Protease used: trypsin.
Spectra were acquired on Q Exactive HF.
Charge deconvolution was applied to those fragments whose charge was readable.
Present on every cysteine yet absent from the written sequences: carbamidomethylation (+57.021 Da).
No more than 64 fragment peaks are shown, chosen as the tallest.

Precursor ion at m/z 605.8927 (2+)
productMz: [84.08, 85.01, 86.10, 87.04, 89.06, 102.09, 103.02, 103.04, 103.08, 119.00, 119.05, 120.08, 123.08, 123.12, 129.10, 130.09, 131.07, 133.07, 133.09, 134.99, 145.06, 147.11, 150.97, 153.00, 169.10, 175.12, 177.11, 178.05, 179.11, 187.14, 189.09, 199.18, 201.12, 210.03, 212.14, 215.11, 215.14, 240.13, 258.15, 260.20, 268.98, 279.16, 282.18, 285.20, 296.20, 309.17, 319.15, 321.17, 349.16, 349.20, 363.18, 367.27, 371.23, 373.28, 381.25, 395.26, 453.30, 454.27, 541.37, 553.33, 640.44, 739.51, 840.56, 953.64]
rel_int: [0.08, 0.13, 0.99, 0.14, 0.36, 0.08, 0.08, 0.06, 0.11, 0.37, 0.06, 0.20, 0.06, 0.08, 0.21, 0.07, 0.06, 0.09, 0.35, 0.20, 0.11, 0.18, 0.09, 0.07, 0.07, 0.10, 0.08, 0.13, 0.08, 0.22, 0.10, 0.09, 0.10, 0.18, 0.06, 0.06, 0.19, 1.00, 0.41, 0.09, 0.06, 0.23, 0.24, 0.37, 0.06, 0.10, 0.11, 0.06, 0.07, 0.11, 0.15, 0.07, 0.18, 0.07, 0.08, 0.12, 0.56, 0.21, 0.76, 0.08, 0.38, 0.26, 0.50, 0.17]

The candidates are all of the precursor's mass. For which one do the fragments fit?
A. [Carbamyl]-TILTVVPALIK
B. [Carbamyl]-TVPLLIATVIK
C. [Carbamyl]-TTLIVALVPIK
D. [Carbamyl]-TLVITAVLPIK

Answer: A
Matched b and y ion counts: 11 for A, 4 for B, 6 for C and 7 for D.

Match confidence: probable
Assignments: 84.08: imm(K-NH3) | 86.10: imm(L/I) | 129.10: y1-H2O | 130.09: y1-NH3 | 145.06: b1 | 147.11: y1 | 169.10: internal PA | 187.14: internal LT-CO | 201.12: internal TV | 215.14: internal LT | 240.13: b2-H2O | 258.15: b2 | 260.20: y2 | 282.18: internal PAL | 296.20: internal VVP | 371.23: b3 | 373.28: y3 | 381.25: internal VPAL | 395.26: internal PALI | 541.37: y5 | 553.33: b5-H2O | 640.44: y6 | 739.51: y7 | 840.56: y8 | 953.64: y9